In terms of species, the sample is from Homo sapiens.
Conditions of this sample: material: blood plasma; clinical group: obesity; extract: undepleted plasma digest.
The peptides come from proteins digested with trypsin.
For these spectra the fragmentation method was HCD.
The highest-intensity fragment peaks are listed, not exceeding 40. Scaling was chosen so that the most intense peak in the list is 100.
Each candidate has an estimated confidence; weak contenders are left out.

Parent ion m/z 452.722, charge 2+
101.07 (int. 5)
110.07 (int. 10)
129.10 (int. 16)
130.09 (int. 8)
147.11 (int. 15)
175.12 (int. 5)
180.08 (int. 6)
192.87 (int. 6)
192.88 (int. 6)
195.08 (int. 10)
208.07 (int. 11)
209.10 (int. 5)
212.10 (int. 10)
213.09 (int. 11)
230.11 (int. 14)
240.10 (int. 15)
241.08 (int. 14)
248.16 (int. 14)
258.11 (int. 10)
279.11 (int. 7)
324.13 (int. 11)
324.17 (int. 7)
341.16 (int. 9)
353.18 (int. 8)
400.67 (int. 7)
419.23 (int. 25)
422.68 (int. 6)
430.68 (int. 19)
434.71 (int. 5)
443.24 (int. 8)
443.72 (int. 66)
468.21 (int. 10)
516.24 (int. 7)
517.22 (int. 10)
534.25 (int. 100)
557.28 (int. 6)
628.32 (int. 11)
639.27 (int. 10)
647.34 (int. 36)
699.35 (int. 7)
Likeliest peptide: QELN[Deamidated]GNTK
Match probability: 95%
Elemental formula: C36H61N11O16; Monoisotopic mass: 903.4298 Da; Bonds covered: 5 of 7; Protein: Apolipoprotein B-100 (APOB, P04114); Species: Homo sapiens; Stretches of unproven order: Q1-E2, G5-N6
Peaks accounted for:
a1 101.07
y1-18 129.10
y1-17 130.09
y1 147.11
a2 230.11
b2-18 240.10
b2-17 241.08
y2 248.16
b2 258.11
y6(2+) 324.17
b3-18 353.18
y4 419.23
prec-18(2+) 443.72
b4-18 468.21
y5-18 516.24
y5-17 517.22
y5 534.25
b6-18 639.27
y6 647.34